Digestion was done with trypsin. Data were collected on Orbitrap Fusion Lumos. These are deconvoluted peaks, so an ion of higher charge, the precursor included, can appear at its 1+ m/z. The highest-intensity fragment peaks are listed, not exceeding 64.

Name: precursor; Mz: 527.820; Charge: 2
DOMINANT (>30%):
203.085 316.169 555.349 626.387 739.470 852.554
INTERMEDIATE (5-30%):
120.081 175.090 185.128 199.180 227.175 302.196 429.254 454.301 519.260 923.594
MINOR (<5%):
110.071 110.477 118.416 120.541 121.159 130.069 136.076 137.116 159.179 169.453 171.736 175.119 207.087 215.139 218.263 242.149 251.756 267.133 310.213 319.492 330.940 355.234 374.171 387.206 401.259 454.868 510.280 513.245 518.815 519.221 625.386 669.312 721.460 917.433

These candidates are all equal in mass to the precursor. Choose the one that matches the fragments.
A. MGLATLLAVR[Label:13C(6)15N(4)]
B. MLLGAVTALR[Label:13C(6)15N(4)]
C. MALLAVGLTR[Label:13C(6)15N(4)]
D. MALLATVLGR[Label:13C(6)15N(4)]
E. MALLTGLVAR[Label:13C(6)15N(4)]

The answer is D. Compare the matched b and y ions: 3 for A, 2 for B, 9 for C, 12 for D and 9 for E.

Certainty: 0.99
Assignments: a2 at 175.090 | y1 at 185.128 | int(LL-CO) at 199.180 | b2 at 203.085 | int(LL) at 227.175 | y2 at 242.149 | b3 at 316.169 | y3 at 355.234 | a4 at 401.259 | b4 at 429.254 | y4 at 454.301 | parent-H2O^2 at 518.815 | y5 at 555.349 | y6 at 626.387 | y7-H2O at 721.460 | y7 at 739.470 | y8 at 852.554 | y9 at 923.594